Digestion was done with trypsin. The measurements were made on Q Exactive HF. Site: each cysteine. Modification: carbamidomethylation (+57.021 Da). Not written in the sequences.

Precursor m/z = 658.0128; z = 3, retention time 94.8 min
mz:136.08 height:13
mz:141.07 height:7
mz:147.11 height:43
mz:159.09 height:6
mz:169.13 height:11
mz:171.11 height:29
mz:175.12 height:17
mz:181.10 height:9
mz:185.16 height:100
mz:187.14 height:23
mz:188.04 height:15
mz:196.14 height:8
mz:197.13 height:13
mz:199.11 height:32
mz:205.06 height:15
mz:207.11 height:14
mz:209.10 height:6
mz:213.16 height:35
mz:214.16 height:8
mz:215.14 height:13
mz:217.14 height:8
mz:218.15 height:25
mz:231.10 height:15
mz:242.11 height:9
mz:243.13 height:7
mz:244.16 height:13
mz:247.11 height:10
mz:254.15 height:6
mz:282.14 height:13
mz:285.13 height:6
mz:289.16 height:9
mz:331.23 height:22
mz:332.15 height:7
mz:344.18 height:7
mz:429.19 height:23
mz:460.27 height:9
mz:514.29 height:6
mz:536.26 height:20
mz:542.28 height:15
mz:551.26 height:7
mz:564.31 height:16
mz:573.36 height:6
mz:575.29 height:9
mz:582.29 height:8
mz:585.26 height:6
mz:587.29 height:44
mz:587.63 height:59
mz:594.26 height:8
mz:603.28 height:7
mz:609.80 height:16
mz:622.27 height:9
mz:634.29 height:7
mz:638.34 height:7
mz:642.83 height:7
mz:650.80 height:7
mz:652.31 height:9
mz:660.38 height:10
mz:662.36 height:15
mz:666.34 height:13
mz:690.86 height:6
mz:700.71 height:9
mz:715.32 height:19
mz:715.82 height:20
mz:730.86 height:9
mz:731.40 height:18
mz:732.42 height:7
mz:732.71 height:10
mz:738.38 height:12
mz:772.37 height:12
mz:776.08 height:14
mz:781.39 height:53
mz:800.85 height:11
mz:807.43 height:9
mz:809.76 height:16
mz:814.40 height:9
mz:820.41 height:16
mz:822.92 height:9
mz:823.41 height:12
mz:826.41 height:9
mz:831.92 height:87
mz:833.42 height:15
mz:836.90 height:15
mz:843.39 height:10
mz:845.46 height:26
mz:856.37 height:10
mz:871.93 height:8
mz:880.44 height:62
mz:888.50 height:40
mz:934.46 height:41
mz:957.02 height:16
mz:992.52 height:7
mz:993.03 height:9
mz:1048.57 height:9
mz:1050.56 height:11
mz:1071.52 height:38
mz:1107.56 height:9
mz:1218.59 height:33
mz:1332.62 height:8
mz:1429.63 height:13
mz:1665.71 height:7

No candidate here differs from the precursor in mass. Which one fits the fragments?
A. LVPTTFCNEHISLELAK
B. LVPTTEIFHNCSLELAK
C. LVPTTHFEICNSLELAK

Option B: LVPTTEIFHNCSLELAK. The b and y ion matches total 11 for A, 18 for B and 12 for C.

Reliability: 99%
Peak annotations: 147.11 = y1; 218.15 = y2; 331.23 = y3; 460.27 = y4; 573.36 = y5; 660.38 = y6; 820.41 = y7; 934.46 = y8; 1071.52 = y9; 536.26 = y9++; 1218.59 = y10; 609.80 = y10++; 666.34 = y11++; 730.86 = y12++; 781.39 = y13++; 831.92 = y14++; 880.44 = y15++; 587.29 = y15+++; 213.16 = b2; 772.37 = y13-H2O++; 822.92 = y14-H2O++; 823.41 = y14-NH3++; 871.93 = y15-NH3++; 185.16 = a2; 169.13 = internal VP-CO; 171.11 = internal PT-CO; 181.10 = internal PT-H2O; 197.13 = internal VP; 199.11 = internal PT; 215.14 = internal EI-CO; 231.10 = internal TE; 243.13 = internal EI; 285.13 = internal FH; 332.15 = internal TTE; 429.19 = internal PTTE; 542.28 = internal PTTEI; 587.63 = y15+++ isotope